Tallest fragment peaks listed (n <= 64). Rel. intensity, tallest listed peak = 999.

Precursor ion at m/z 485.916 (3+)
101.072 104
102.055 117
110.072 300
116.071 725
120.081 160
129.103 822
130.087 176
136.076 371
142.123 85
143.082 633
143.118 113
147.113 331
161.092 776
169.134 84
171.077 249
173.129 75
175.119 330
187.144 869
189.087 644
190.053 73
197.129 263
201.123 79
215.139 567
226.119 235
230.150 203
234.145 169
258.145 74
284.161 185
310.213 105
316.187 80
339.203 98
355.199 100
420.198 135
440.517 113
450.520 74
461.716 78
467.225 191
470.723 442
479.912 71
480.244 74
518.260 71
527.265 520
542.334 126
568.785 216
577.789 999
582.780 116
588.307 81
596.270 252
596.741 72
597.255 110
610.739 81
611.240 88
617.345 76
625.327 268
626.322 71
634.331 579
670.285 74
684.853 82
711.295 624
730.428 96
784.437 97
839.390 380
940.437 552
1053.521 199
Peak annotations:
- y1 +R, 175.119
- y3 +YE, 467.225
- y4 +E, 596.270
- y5 +D, 711.295
- y6 +K, 839.390
- y6²⁺, 420.198
- y7 +T, 940.437
- y7²⁺, 470.723
- y8 +L, 1053.521
- y8²⁺, 527.265
- y9²⁺ +T, 577.789
- y10²⁺ +L, 634.331
- y11²⁺ +T, 684.853
- b2 +ST, 189.087
- b6, 617.345
- y7-H2O²⁺, 461.716
- y8-H2O²⁺, 518.260
- y9-H2O²⁺, 568.785
- y10-H2O²⁺, 625.327
- b2-H2O, 171.077
- b3-H2O, 284.161
- a2, 161.092
- precursor-H2O³⁺, 479.912
- precursor-NH3³⁺, 480.244
- internal-TL-CO, 187.144
- internal-TL-H2O, 197.129
- internal-TL, 215.139
- internal-TK, 230.150
- internal-TLT, 316.187
- Imm-E, 102.055
- Imm-Y, 136.076
Candidates:
* STLTLTKDEYER (99%)
Modifications: none; Calculated mass: 1454.7253 Da; Share of listed intensity explained: 65%; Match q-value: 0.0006

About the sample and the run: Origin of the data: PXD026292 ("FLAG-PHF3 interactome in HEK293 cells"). Biological source: Homo sapiens. The study identifies PHF3 as a reader of the phosphorylated RNA polymerase II C-terminal domain and a regulator of transcription and mRNA stability. This dataset maps the PHF3 interactome: FLAG-tagged PHF3 was transiently expressed in HEK293T cells and immunoprecipitated with anti-FLAG beads, with empty-vector immunoprecipitations as controls, across several independent experiments. Recorded for this sample: strain: HEK293T; material: cells (anti-FLAG immunoprecipitate); time: 48 h after transfection. The digestion used trypsin. Acquisition details: instrument Q Exactive, fragmentation HCD.